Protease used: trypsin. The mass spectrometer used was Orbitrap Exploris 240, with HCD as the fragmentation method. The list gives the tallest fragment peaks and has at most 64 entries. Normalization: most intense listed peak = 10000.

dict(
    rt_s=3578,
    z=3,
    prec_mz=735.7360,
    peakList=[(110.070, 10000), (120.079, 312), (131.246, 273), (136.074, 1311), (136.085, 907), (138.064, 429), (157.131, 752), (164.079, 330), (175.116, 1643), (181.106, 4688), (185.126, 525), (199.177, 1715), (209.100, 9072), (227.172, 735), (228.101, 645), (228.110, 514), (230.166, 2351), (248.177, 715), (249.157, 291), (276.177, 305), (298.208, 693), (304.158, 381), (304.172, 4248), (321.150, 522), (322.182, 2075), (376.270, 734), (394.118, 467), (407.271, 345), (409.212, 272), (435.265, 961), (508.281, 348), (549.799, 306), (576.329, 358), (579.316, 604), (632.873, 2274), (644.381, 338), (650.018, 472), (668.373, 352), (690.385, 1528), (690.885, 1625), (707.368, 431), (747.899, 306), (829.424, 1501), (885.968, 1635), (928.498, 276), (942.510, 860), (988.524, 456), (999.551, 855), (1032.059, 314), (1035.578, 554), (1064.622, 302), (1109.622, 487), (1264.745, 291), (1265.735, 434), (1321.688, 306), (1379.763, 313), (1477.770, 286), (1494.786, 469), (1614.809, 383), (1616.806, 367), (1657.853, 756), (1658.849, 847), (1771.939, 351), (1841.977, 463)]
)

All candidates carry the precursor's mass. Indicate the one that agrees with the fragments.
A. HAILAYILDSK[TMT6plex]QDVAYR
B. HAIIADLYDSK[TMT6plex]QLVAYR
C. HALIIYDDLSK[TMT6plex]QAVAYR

Choice C (HALIIYDDLSK[TMT6plex]QAVAYR).

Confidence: 99%
Annotated peaks: {"imm. H": 110.070, "b2": 209.100, "a2": 181.106, "b3-H2O": 304.172, "cleaved tag": 230.166, "y9++": 632.873, "b3": 322.182, "internal-LI-CO": 199.177, "y1": 175.116, "y13++": 885.968, "y10++ isotope": 690.885, "y10++": 690.385, "y12++": 829.424, "imm. Y": 136.074, "b4": 435.265, "y14++": 942.510, "y12 isotope": 1658.849, "y12": 1657.853, "internal-AL-CO": 157.131, "internal-LI": 227.172, "internal-ALI": 298.208, "y5": 579.316, "internal-AL": 185.126, "y2-NH3": 321.150, "y11": 1494.786, "internal-YDD": 394.118, "y6": 707.368, "y8++": 576.329, "y4": 508.281, "a4": 407.271, "internal-SK[TMT6plex]QA": 644.381, "y10": 1379.763, "y11++": 747.899, "y7": 1064.622, "y9": 1264.745, "y11-NH3": 1477.770, "y3": 409.212}